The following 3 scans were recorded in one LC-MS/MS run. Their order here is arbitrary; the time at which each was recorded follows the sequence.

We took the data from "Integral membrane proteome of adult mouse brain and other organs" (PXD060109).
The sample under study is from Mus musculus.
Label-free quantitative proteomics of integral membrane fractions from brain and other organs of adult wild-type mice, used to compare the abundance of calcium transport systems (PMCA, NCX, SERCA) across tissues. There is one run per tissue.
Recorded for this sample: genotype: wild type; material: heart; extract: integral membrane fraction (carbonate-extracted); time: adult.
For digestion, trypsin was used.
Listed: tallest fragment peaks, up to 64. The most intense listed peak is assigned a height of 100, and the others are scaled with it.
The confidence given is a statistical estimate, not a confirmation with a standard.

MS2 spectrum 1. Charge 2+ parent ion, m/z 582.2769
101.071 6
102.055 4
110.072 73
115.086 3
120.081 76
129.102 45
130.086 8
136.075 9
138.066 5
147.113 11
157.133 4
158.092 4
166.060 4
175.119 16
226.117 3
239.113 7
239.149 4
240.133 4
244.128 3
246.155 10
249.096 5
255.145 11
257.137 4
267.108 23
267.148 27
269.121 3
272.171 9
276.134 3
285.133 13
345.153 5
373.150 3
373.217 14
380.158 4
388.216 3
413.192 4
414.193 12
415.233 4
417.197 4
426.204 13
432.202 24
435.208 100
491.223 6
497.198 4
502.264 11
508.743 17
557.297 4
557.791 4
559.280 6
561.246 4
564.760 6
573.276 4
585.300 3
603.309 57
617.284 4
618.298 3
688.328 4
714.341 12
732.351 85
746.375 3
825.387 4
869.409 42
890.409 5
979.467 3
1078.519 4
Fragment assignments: 175.119 = y_1 +R, 272.171 = y_2 +P, 373.217 = y_3 +T, 502.264 = y_4 +E, 603.309 = y_5 +T, 732.351 = y_6 +E, 869.409 = y_7 +H, 435.208 = y_7 2+, 508.743 = y_8 2+ +F, 432.202 = b_3 +FFH, 561.246 = b_4 +E, 158.092 = y_1-NH3, 255.145 = y_2-NH3, 585.300 = y_5-H2O, 714.341 = y_6-H2O, 426.204 = y_7-H2O 2+, 414.193 = b_3-H2O, 267.148 = a_2, 573.276 = p-H2O 2+, 239.113 = int HE-CO, 249.096 = int HE-H2O, 257.137 = int FH-CO, 267.108 = int HE, 285.133 = int FH, 497.198 = int HETE, 102.055 = imm(E), 110.072 = imm(H), 120.081 = imm(F)
Top hit: FFHETETPR (prob. 0.99)
Recorded at 45.6 min

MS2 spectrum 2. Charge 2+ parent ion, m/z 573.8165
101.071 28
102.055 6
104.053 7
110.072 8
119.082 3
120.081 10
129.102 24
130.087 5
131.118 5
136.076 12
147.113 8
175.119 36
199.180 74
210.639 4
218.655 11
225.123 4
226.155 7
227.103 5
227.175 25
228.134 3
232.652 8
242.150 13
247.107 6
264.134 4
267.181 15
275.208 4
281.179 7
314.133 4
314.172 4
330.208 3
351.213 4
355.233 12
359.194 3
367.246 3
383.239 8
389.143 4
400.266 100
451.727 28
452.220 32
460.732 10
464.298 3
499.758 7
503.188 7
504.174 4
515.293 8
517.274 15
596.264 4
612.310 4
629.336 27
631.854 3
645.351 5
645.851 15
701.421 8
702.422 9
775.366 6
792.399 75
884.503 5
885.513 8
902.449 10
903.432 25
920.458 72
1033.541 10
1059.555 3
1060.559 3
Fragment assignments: 175.119 = y_1 +R, 400.266 = y_3 +PK, 515.293 = y_4 +D, 629.336 = y_5 +N, 792.399 = y_6 +Y, 920.458 = y_7 +Q, 460.732 = y_7 2+, 1033.541 = y_8 +L, 517.274 = y_8 2+, 227.175 = b_2 +LL, 355.233 = b_3 +Q, 383.239 = y_3-NH3, 612.310 = y_5-NH3, 775.366 = y_6-NH3, 902.449 = y_7-H2O, 903.432 = y_7-NH3, 451.727 = y_7-H2O 2+, 452.220 = y_7-NH3 2+, 199.180 = a_2, 226.155 = int PK, 242.150 = int LQ, 101.071 = imm(Q), 136.076 = imm(Y)
Top hit: LLQYNDPKR (prob. 0.99)
Recorded at 68.2 min

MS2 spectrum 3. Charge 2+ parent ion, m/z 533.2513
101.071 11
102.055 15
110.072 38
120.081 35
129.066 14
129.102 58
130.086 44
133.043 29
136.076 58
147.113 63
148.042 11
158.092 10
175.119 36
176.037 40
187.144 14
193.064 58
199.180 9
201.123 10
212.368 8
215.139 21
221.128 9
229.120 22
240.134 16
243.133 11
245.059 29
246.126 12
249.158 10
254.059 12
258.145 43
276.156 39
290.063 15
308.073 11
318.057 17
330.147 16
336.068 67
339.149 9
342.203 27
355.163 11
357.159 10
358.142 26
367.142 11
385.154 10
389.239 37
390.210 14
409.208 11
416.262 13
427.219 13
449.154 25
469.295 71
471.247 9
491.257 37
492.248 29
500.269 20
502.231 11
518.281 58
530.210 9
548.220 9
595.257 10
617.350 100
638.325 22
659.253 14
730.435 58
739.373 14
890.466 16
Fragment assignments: 147.113 = y_1 +K, 276.156 = y_2 +E, 389.239 = y_3 +I, 518.281 = y_4 +E, 617.350 = y_5 +V, 730.435 = y_6 +L, 890.466 = y_7 +C(+57.02), 176.037 = b_1 +(+27.99)-M(+15.99), 336.068 = b_2 +C(+57.02), 449.154 = b_3 +L, 548.220 = b_4 +V, 129.102 = y_1-H2O, 130.086 = y_1-NH3, 258.145 = y_2-H2O, 500.269 = y_4-H2O, 318.057 = b_2-H2O, 385.154 = b_3-CH4SO, 530.210 = b_4-H2O, 659.253 = b_5-H2O, 148.042 = a_1, 308.073 = a_2, 201.123 = int VE-CO, 215.139 = int EI-CO, 229.120 = int VE, 243.133 = int EI, 342.203 = int LVE, 471.247 = int VEIE, 502.231 = int C(+57.02)LVE, 102.055 = imm(E), 133.043 = imm(C(cam))
Top hit: (+27.99)-M(+15.99)C(+57.02)LVEIEK (prob. 0.90)
Recorded at 82.0 min